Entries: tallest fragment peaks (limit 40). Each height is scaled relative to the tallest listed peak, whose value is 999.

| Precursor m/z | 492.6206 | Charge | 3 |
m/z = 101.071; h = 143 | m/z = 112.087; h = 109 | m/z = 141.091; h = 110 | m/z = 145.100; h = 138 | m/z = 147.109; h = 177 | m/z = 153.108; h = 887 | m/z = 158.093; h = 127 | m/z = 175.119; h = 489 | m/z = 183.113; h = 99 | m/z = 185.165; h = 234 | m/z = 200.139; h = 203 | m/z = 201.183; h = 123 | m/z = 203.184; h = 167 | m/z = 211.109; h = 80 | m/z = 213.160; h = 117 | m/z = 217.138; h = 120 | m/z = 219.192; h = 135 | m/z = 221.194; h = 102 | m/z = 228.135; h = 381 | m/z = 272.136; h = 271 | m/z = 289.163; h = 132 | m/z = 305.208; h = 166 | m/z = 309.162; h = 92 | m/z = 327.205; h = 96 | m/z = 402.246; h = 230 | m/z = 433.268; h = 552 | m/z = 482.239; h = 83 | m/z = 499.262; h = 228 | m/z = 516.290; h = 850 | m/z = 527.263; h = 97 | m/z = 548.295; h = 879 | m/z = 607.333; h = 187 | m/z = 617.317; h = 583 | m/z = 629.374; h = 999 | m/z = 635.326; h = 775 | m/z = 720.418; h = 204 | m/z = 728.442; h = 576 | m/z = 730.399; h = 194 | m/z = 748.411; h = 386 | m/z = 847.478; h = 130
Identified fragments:
101.07  immonium Q
112.09  immonium R-NH3
158.09  y1-NH3
175.12  y1
185.17  int LV-CO
200.14  int IN-CO
213.16  int LV
228.14  int IN
272.14  y2-NH3
289.16  y2
327.21  int VIN
402.25  y3
433.27  b1
499.26  y4-NH3
516.29  y4
548.30  b2
607.33  a3
617.32  b3-H2O
629.37  y5
635.33  b3
720.42  a4
728.44  y6
730.40  b4-H2O
748.41  b4
847.48  b5
Matches:
#1 (+304.21)-QDSLVINLNR, probability 99%
Modified residues: an iTRAQ 8-plex tag on the N-terminus | Theoretical neutral mass: 1474.8410 Da | Residues the ladder does not order: none

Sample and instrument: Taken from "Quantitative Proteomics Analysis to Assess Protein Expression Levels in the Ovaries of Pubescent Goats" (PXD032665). The sample comes from Capra hircus. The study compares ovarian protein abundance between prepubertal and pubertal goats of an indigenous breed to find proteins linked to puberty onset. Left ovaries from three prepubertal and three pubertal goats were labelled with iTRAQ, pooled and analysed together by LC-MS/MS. Ovarian proteins extracted, trypsin digested, iTRAQ labelled and pooled; Easy-nLC 1200 C18 nano-LC (60 min gradient) coupled to Orbitrap Exploris 480, nano-ESI positive, data-dependent acquisition with HCD. Cleaved with trypsin.